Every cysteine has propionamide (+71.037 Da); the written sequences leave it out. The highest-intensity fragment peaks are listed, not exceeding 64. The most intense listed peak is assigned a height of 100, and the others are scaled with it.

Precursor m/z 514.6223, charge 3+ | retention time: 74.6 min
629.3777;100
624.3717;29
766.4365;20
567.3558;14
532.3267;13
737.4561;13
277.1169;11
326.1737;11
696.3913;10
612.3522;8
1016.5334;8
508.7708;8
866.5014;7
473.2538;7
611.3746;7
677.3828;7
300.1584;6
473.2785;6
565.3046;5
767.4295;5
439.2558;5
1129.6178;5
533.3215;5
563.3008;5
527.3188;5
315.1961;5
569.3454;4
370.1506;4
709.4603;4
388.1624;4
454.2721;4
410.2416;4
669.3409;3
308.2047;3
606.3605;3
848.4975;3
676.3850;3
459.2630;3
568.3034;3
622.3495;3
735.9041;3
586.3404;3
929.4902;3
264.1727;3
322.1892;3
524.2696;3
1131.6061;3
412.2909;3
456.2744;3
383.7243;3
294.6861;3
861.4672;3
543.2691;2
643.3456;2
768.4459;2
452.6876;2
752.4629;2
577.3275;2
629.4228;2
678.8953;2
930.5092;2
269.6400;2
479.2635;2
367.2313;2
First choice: ADLILSYHPPIFR (confident)
Modifications: none; Calculated mass: 1540.8402 Da; Bond coverage: 9 of 12; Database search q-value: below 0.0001; Taxon: Homo sapiens; Neutral mass: 1540.845 Da
Ion assignments:
m/z 300.1584: b_3
m/z 315.1961: y_5^2
m/z 322.1892: y_2
m/z 370.1506: int SYH-H2O
m/z 383.7243: y_6^2
m/z 388.1624: int SYH
m/z 508.7708: y_8^2
m/z 532.3267: y_4
m/z 565.3046: y_9^2
m/z 612.3522: y_5-NH3
m/z 629.3777: y_5
m/z 735.9041: y_12^2
m/z 766.4365: y_6
m/z 929.4902: y_7
m/z 1016.5334: y_8
m/z 1129.6178: y_9

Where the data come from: Organism(s): Homo sapiens. The sample: material: cerebral cortex; clinical group: chronic traumatic encephalopathy; extract: sarkosyl-insoluble fraction. The protease used was trypsin. Acquisition instrument: timsTOF Pro.